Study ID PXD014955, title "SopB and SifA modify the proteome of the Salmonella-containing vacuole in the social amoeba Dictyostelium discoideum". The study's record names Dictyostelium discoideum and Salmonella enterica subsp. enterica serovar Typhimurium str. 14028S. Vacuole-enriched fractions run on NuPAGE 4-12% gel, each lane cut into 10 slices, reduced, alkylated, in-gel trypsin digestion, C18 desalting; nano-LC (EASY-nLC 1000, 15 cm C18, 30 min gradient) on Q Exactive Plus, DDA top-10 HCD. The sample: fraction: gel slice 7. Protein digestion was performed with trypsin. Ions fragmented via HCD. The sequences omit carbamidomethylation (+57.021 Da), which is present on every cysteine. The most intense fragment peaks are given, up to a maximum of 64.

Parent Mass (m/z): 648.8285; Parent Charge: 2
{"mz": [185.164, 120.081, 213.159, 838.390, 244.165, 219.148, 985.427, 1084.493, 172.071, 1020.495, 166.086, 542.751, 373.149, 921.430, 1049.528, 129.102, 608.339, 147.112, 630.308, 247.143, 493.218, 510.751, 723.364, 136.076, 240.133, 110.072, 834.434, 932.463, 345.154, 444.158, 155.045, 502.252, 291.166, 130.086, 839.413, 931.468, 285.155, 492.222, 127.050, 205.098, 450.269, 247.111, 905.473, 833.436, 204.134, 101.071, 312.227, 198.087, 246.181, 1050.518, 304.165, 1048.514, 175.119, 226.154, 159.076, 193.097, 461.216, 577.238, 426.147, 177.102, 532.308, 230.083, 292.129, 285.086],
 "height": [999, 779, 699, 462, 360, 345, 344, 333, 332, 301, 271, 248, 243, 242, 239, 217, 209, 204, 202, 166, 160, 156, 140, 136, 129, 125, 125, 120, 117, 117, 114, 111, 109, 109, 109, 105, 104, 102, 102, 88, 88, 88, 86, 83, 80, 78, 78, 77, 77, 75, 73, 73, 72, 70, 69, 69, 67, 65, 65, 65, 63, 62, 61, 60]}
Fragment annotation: {"147.112": "y1 +K", "246.181": "y2 +V", "450.269": "y4 +GF", "608.339": "y6 +GT", "723.364": "y7 +N[Deamidated]", "838.390": "y8 +D", "985.427": "y9 +M[Oxidation]", "493.218": "y9++", "1084.493": "y10 +V", "542.751": "y10++", "213.159": "b2 +VI", "312.227": "b3 +V", "129.102": "y1-H2O", "130.086": "y1-NH3", "921.430": "y9-CH4SO", "461.216": "y9-CH4SO++", "1020.495": "y10-CH4SO", "510.751": "y10-CH4SO++", "185.164": "a2", "159.076": "GT internal", "177.102": "GF-CO internal", "205.098": "GF internal", "219.148": "FV-CO internal", "247.111": "VM[Oxidation] internal", "247.143": "FV internal", "304.165": "GFV internal", "120.081": "Imm-F"}
Match: VIVM[Oxidation]DN[Deamidated]GTGFVK
Chance of being right: 99%
Mods: oxidation on M4 and deamidation on N6; Chemical formula: C57H93N13O19S; Monoisotopic mass: 1295.6431 Da; Error: -0.5 ppm; Explained intensity: 60%; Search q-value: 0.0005; Species: Dictyostelium discoideum; Neutral mass: 1295.642 Da